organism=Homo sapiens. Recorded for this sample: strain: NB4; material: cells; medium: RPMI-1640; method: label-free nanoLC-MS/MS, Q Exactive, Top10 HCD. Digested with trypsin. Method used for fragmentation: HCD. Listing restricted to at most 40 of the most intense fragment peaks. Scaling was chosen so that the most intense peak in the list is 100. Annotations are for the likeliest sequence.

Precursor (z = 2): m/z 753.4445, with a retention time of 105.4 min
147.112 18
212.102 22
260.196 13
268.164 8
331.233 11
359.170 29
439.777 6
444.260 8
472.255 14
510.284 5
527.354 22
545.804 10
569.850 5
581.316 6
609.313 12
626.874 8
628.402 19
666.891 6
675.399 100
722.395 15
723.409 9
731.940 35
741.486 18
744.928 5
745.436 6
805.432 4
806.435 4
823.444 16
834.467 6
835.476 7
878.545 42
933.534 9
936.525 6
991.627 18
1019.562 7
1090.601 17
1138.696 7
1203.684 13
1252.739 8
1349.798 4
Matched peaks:
147.112  y1
212.102  int(PN)
260.196  y2
268.164  int(PVA)
331.233  y3
359.170  int(PNF)
439.777  y8²⁺
472.255  int(PNFL)
527.354  y5
569.850  y10²⁺
609.313  int(PNFLH)
626.874  y11²⁺
628.402  y6
666.891  y12-NH3²⁺
675.399  y12²⁺
722.395  int(PNFLHL)
741.486  y7
744.928  parent-NH3²⁺
745.436  parent-NH3²⁺ M+1
878.545  y8
991.627  y9
1138.696  y10
1252.739  y11
1349.798  y12
Potential peptides:
1) (+43.01)-IPNFLHLTPVAIK (0.99)
Molecular formula: C72H116N18O17; Calculated monoisotopic mass: 1504.8766 Da; Mass error: -1.4 ppm; Bond coverage: 11 of 12; Protein match: Small ribosomal subunit protein mS35 (MRPS35, P82673); Order not fixed by the main ion series: P9-V10